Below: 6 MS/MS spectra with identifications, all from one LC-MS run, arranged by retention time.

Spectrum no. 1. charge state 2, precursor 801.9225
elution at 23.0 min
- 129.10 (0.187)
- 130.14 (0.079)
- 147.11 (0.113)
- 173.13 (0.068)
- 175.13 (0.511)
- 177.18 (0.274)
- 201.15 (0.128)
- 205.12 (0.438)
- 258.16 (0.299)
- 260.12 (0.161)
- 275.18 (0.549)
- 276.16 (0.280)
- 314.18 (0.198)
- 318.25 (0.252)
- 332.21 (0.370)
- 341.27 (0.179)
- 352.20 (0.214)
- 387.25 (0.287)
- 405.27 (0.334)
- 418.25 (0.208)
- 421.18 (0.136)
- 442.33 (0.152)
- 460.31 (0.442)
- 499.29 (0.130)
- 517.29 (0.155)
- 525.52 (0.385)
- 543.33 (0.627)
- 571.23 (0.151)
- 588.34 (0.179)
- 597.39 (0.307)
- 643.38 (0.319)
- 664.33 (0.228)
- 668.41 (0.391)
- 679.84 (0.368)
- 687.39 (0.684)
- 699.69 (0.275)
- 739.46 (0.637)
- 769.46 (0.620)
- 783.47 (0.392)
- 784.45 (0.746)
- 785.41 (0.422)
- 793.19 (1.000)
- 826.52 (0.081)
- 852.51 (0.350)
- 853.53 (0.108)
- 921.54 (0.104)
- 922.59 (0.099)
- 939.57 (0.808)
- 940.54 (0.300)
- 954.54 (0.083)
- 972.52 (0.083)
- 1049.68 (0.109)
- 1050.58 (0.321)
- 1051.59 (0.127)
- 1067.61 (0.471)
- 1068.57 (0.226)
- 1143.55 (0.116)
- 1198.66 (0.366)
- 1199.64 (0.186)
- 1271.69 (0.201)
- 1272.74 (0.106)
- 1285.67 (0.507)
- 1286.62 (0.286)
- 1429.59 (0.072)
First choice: GFLSMQSLAAHKGQK (almost certain, 99%)
Elemental formula: C70H115N21O20S | Calculated monoisotopic mass: 1601.8348 Da | Cleavages seen: 13 of 14 | Protein: NEDD4-binding protein 3 (N4bp3, Q8C7U1) | Residues: 123-137 | Organism: Mus musculus
Peak identities: 129.10: y1-18, 147.11: y1, 177.18: a2, 205.12: b2, 258.16: y2-17, 275.18: y2, 314.18: y3-18, 318.25: b3, 332.21: y3, 387.25: b4-18, 405.27: b4, 442.33: y4-18, 460.31: y4, 597.39: y5, 643.38: y12(2+), 664.33: b6, 668.41: y6, 739.46: y7, 793.19: p-18(2+), 852.51: y8, 853.53: y8 M+1, 921.54: y9-18, 939.57: y9, 940.54: y9 M+1, 1049.68: y10-18, 1067.61: y10, 1068.57: y10 M+1, 1143.55: b11, 1198.66: y11, 1199.64: y11 M+1, 1271.69: b12, 1272.74: b12 M+1, 1285.67: y12, 1286.62: y12 M+1

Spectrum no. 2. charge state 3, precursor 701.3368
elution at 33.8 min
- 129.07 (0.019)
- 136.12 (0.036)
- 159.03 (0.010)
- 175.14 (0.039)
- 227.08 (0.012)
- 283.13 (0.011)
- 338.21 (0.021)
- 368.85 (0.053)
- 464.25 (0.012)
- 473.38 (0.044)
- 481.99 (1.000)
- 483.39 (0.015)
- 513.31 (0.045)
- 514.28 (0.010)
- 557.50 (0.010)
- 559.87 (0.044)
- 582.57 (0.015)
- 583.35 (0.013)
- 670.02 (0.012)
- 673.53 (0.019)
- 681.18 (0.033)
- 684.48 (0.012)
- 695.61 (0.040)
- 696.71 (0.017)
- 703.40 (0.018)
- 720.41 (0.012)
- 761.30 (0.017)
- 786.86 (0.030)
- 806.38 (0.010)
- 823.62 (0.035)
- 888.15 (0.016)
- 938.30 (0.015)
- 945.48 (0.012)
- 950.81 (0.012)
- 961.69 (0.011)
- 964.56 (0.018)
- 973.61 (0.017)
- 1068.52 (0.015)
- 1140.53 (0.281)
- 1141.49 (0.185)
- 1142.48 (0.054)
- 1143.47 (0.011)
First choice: YFDRINESDPEYLRER (highly likely, 90%)
Elemental formula: C92H136N26O31 | Calculated monoisotopic mass: 2100.9865 Da | Cleavages seen: 5 of 15 | Protein: Gamma-adducin (Add3, Q9QYB5) | Residues: 24-39 | Organism: Mus musculus
Peak identities: 175.14: y1, 368.85: y5(2+), 481.99: y7(2+), 513.31: b8(2+), 559.87: y13(3+), 1140.53: b9, 1141.49: b9 M+1

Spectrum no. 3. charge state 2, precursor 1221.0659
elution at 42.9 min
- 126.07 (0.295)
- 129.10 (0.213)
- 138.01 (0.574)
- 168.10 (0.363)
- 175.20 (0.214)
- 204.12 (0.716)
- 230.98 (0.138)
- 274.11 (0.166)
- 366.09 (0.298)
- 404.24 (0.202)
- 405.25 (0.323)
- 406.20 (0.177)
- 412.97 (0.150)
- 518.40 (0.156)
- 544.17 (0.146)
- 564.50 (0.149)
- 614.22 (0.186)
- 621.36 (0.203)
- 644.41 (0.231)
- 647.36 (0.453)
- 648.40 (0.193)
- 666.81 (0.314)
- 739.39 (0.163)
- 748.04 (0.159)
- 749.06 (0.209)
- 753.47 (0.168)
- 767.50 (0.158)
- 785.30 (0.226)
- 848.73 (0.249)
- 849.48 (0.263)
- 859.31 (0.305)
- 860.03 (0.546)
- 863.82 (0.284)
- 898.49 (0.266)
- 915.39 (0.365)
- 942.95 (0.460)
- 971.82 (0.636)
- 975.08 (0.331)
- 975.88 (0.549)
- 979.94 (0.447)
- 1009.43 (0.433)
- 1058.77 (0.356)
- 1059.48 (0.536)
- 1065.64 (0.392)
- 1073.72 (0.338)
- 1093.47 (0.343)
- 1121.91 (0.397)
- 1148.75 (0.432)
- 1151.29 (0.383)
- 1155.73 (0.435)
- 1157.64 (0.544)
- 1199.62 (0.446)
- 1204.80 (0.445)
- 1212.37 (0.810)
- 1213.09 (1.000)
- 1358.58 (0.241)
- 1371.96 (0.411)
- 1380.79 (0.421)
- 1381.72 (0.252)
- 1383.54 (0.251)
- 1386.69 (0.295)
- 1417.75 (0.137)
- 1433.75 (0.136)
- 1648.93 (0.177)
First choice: RQQFSPLSDYEGQEEELNGSK (highly likely, 90%)
Elemental formula: C103H157N29O40 | Calculated monoisotopic mass: 2440.1143 Da | Cleavages seen: 5 of 20 | Protein: Protein TASOR (Tasor, Q69ZR9) | Residues: 624-644 | Organism: Mus musculus
Peak identities: 129.10: a1 or y1-18, 274.11: y3-17, 405.25: y4, 412.97: b3, 518.40: y5, 647.36: y6 or b5, 849.48: y15(2+), 1059.48: b9, 1212.37: p-18(2+)

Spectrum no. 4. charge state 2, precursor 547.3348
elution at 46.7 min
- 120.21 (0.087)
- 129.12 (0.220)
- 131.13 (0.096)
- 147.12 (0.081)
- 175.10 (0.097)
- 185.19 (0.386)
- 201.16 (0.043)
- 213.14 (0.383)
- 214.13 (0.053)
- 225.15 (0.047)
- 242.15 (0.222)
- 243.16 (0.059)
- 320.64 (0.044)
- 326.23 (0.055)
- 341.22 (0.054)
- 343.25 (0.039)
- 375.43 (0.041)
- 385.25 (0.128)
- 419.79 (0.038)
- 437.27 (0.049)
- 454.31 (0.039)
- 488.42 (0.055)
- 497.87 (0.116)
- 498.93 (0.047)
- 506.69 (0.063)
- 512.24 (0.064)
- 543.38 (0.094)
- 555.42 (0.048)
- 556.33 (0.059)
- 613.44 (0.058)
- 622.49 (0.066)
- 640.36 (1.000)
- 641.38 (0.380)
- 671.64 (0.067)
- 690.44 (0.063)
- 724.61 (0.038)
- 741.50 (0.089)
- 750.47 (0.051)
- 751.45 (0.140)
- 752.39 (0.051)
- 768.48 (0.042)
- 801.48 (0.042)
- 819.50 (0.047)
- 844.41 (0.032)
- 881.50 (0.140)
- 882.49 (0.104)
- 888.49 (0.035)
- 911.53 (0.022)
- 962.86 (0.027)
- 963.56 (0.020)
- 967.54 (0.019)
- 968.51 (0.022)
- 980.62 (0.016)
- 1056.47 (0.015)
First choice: LVLQPPLEGK (almost certain, 99%)
Elemental formula: C51H88N12O14 | Calculated monoisotopic mass: 1092.6543 Da | Cleavages seen: 6 of 9 | Protein: Methylcytosine dioxygenase TET2 (Tet2, Q4JK59) | Residues: 392-401 | Organism: Mus musculus
Peak identities: 129.12: y1-18, 147.12: y1, 185.19: a2, 213.14: b2, 320.64: y6(2+), 326.23: b3, 437.27: b4-17, 454.31: b4, 543.38: y5, 622.49: y6-18, 640.36: y6, 641.38: y6 M+1, 750.47: y7-18, 751.45: y7-17, 752.39: y7-17 M+1, 768.48: y7, 881.50: y8, 963.56: y9-17, 980.62: y9

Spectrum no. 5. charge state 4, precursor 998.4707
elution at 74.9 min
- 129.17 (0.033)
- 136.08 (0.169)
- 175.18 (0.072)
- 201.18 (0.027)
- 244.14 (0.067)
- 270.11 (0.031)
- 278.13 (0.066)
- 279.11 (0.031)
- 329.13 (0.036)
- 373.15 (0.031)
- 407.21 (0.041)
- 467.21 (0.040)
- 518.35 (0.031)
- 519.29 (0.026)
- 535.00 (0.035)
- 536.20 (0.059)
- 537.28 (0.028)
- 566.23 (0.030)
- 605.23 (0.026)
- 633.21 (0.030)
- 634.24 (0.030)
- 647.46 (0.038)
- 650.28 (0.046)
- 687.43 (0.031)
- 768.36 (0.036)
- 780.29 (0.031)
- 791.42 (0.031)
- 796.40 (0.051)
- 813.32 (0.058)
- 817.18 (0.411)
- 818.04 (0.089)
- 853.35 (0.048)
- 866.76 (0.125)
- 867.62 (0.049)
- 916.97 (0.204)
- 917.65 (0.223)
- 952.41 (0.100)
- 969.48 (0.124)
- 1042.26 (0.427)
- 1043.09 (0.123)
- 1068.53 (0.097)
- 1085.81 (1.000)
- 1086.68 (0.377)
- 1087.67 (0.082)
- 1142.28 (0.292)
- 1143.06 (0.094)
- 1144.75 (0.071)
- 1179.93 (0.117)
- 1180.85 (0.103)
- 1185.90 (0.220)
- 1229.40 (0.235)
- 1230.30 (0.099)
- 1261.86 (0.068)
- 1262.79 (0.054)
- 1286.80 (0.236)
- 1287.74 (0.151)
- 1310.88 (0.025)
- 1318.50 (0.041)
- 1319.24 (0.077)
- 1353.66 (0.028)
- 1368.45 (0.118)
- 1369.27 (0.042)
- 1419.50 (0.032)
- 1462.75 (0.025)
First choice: YNEENYGVVSTYDSSLSSYTVPLERDNSEEFLKR (almost certain, 99%)
Elemental formula: C174H260N44O64 | Calculated monoisotopic mass: 3989.8443 Da | Cleavages seen: 19 of 33 | Protein: Ataxin-2 (Atxn2, O70305) | Residues: 373-406 | Organism: Mus musculus
Peak identities: 136.08: immonium Y, 175.18: y1, 278.13: b2, 407.21: b3, 536.20: b4, 537.28: b4 M+1, 633.21: b5-17, 647.46: y10(2+), 650.28: b5, 796.40: b6-17, 813.32: b6, 817.18: y13(2+), 853.35: b7-17, 866.76: y14(2+), 916.97: y15(2+), 952.41: b8-17, 969.48: b8, 1042.26: y17(2+), 1068.53: b9, 1085.81: y18(2+), 1142.28: y19(2+), 1179.93: b21(2+), 1185.90: y20(2+), 1229.40: y21(2+), 1286.80: y22(2+), 1368.45: y23(2+), 1419.50: b12

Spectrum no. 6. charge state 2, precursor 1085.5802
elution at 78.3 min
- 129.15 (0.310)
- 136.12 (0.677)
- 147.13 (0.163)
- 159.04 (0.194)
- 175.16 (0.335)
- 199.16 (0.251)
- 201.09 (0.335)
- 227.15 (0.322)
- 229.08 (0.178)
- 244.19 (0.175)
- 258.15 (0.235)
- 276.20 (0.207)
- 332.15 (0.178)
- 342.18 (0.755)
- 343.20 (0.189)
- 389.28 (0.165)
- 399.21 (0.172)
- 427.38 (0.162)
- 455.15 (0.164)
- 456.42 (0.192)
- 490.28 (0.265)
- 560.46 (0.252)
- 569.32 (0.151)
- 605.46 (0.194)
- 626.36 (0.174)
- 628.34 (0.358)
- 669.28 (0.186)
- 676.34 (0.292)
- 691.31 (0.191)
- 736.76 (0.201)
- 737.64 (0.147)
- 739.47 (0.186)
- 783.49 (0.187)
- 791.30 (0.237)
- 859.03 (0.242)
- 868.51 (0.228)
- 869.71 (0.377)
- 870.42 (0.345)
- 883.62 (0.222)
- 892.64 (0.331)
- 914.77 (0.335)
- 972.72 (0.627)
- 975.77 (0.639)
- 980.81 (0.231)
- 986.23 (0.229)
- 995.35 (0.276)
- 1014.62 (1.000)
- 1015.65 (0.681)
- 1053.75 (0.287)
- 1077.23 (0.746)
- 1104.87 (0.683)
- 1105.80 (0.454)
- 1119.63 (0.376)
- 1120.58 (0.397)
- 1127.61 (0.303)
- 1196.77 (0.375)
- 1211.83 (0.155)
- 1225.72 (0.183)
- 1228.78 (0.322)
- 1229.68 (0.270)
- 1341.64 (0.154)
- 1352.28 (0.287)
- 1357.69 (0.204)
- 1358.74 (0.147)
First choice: LLDINDEETLPKLADTLEK (almost certain, 99%)
Elemental formula: C95H160N22O35 | Calculated monoisotopic mass: 2169.1416 Da | Cleavages seen: 15 of 18 | Protein: Kinesin-like protein KIF23 (Kif23, E9Q5G3) | Residues: 486-504 | Organism: Mus musculus
Peak identities: 129.15: y1-18, 147.13: y1, 199.16: a2, 227.15: b2, 258.15: y2-18, 276.20: y2, 342.18: b3, 389.28: y3, 455.15: b4, 490.28: y4, 569.32: b5, 676.34: y6, 691.31: b12(2+), 783.49: b14(2+), 972.72: y17(2+), 1014.62: y9, 1015.65: y9 M+1, 1127.61: y10, 1228.78: y11, 1229.68: y11 M+1, 1357.69: y12, 1358.74: y12 M+1

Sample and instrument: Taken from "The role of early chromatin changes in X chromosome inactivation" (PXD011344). Sample species: Mus musculus. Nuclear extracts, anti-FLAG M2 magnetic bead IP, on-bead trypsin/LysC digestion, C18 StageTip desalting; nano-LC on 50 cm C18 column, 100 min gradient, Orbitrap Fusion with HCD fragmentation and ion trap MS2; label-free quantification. Sample details: strain: TX1072 female embryonic stem cell line or derived clone; material: embryonic stem cell nuclear extract; extract: anti-FLAG immunoprecipitation, on-bead digest. The proteins were cleaved with trypsin. Acquisition: HCD on Orbitrap Fusion. Expect fragment mass errors of up to 0.5 m/z.